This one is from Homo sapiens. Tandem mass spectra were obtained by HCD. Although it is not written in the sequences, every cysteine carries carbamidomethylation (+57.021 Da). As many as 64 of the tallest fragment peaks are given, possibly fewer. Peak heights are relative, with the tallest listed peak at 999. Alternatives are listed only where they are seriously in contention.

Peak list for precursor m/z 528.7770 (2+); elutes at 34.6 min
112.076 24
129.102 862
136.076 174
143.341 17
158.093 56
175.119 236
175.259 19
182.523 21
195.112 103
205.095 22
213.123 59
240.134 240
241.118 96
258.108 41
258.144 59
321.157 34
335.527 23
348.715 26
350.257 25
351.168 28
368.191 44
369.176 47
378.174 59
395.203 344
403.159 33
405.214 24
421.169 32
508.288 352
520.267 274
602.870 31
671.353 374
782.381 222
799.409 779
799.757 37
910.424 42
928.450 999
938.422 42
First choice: KEQYLGYR (0.99)
Elemental formula: C48H73N13O14; Error: -0.5 ppm; Share of listed intensity explained: 77%; Bond coverage: 6 of 7; From protein: Nucleoporin p58/p45 (NUP58, Q9BVL2); Residues: 414-421; Organism: Homo sapiens; Order not shown by the fragments: G6-Y7
Assigned peaks:
112.076 24 ?
129.102 862 ?
136.076 174 Imm-Y
143.341 17 ?
158.093 56 y(1)-NH3
175.119 236 y(1)
175.259 19 ?
182.523 21 ?
195.112 103 ?
205.095 22 ?
213.123 59 ?
240.134 240 b(2)-H2O
241.118 96 b(2)-NH3
258.108 41 EQ internal
258.144 59 b(2)
321.157 34 y(2)-NH3
335.527 23 ?
348.715 26 ?
350.257 25 ?
351.168 28 ?
368.191 44 b(3)-H2O
369.176 47 b(3)-NH3
378.174 59 y(3)-NH3
395.203 344 y(3)
403.159 33 EQY-H2O internal
405.214 24 QYL internal
421.169 32 EQY internal
508.288 352 y(4)
520.267 274 parent-NH3²⁺
602.870 31 ?
671.353 374 y(5)
782.381 222 y(6)-NH3
799.409 779 y(6)
799.757 37 ?
910.424 42 ?
928.450 999 y(7)
938.422 42 ?